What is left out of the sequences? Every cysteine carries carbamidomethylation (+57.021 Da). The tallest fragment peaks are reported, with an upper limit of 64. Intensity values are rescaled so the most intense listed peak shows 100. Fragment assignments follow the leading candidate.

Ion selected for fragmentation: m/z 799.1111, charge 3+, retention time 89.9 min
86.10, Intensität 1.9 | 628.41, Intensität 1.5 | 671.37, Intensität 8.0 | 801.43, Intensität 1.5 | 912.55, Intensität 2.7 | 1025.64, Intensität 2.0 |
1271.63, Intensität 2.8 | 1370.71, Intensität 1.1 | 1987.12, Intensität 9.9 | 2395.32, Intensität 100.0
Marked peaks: y6 = 671.37, y8 = 912.55, y9 = 1025.64, b12 = 1271.63, parent = 2395.32, immonium L/I = 86.10
Leading candidate: AALGVDKIDSWDVLLKPENIAK (0.60); else other (0.40)

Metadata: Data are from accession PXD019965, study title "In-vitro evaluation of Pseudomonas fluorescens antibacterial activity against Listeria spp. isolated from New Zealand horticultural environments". Sample source (organism): Pseudomonas fluorescens. The sample was digested using trypsin. Instrument used: TripleTOF 6600.